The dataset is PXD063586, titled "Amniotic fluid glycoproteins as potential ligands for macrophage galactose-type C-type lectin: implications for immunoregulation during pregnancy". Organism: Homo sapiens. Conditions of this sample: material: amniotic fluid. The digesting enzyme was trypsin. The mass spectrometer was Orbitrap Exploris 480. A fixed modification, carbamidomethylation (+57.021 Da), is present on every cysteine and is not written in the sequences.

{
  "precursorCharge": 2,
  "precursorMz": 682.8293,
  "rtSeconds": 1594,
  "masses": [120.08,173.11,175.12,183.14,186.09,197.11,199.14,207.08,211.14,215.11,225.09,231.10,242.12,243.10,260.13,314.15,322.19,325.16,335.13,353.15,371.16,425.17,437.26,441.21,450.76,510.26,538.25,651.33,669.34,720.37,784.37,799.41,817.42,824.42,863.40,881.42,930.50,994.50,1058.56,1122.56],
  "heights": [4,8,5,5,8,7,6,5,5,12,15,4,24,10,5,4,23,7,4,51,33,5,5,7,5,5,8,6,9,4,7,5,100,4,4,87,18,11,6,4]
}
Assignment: [Delta:H(2)C(2)]-ESQLPTVM[Oxidation]DFR
Confidence: good, 85%
Could also be: something else, speculative, 15%
Taxon: Homo sapiens
Measured neutral mass: 1363.644 Da
Annotated peaks: 120.08: imm F | 175.12: y1 | 243.10: b2 | 322.19: y2 | 353.15: b3-H2O | 371.16: b3 | 441.21: y7++ | 720.37: y6-CH4SO | 784.37: y6 | 817.42: y7-CH4SO | 881.42: y7 | 930.50: y8-CH4SO | 994.50: y8 | 1058.56: y9-CH4SO | 1122.56: y9